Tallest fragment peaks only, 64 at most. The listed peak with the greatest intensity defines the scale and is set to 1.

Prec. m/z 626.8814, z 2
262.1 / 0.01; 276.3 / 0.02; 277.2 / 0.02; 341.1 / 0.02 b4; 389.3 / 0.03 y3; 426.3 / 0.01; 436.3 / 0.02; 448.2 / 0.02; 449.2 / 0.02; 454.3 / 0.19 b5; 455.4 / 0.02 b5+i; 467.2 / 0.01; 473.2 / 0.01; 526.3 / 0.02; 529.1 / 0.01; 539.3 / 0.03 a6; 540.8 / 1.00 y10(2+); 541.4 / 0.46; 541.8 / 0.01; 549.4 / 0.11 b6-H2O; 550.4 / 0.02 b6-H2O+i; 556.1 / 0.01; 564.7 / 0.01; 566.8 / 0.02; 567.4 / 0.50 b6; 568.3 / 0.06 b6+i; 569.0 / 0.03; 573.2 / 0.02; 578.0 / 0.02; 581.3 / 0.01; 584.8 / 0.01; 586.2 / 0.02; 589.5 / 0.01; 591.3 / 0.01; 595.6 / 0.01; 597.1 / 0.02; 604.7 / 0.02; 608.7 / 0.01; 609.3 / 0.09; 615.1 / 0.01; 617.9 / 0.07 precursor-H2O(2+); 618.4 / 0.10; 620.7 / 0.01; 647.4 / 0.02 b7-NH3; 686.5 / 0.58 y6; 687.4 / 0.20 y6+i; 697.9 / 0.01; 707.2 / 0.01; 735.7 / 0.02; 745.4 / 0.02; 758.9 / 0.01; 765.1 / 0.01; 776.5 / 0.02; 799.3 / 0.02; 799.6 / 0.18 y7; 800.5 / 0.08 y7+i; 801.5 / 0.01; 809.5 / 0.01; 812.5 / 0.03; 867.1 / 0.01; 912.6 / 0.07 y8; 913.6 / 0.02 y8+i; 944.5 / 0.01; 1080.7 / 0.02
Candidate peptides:
#1 ATPALLPSLLTR (99%)
Modified residues: none
Formula: C57H101N15O16
Precursor mass error: -5.4 ppm
Matched intensity: 70%
Cleavages seen: 5 of 11
Protein: Ubiquinone biosynthesis protein (AB1Y20_005610, A0AB34J6P0)
Protein positions: 267-278
Stretches of unproven order: A1-T2, P3-A4, P7-L9, L10-R12

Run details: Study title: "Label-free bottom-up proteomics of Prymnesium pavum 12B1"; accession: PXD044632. Species: Prymnesium parvum. The sample: strain: 12B1; material: lyophilized cell pellet; extract: tryptic peptides (urea/SDS lysate). The digesting enzyme was trypsin. MS/MS on Orbitrap Fusion, fragmentation by CID. Fragment m/z values are accurate only to about 0.5.